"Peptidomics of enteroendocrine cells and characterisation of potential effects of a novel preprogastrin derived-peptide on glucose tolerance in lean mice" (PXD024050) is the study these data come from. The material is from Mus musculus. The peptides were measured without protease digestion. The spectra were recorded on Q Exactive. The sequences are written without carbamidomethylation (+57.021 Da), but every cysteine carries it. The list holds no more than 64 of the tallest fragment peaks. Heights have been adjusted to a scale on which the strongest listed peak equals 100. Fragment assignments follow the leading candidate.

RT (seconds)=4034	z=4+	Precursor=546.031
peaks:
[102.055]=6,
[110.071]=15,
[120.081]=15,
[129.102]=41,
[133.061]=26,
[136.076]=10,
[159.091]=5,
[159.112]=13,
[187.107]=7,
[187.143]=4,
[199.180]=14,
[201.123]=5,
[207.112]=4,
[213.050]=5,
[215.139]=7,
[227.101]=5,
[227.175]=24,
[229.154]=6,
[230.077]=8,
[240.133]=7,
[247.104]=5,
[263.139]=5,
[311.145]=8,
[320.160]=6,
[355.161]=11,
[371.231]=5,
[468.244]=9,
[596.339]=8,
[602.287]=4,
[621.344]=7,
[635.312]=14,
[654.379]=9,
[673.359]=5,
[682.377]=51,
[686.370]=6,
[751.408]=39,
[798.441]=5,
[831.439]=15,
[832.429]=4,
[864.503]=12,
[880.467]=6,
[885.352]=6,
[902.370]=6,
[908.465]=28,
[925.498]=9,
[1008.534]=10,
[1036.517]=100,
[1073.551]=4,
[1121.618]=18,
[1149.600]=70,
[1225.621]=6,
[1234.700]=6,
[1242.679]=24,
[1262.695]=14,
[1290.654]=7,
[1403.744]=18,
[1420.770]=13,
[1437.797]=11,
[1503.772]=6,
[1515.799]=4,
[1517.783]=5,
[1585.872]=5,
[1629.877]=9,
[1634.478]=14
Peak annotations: 133.06: y1 | 247.10: y2 | 682.38: b5 | 908.47: b7 | 1036.52: b8 | 1149.60: b9 | 1262.70: b10 | 1420.77: b12 | 230.08: y2-NH3 | 902.37: y9-NH3 | 673.36: b11-H2O++ | 1403.74: b12-NH3 | 654.38: a5 | 1008.53: a8 | 1121.62: a9 | 1234.70: a10 | 187.14: int(IT-CO) | 199.18: int(LI-CO) | 215.14: int(IT) | 227.10: int(PE) | 227.18: int(LI) | 355.16: int(PEQ) | 468.24: int(PEQL) | 102.06: imm E | 110.07: imm H | 120.08: imm F
ID: RQLFHPEQLITGKEDAANN
Assignment confidence: strong, 90%
PTMs: none; Monoisotopic mass: 2180.0974 Da; Bonds covered: 8 of 18; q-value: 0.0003; Precursor neutral mass: 2180.095 Da; Stretches of unproven order: R1-H5, P6-E7, T11-G12, K13-A17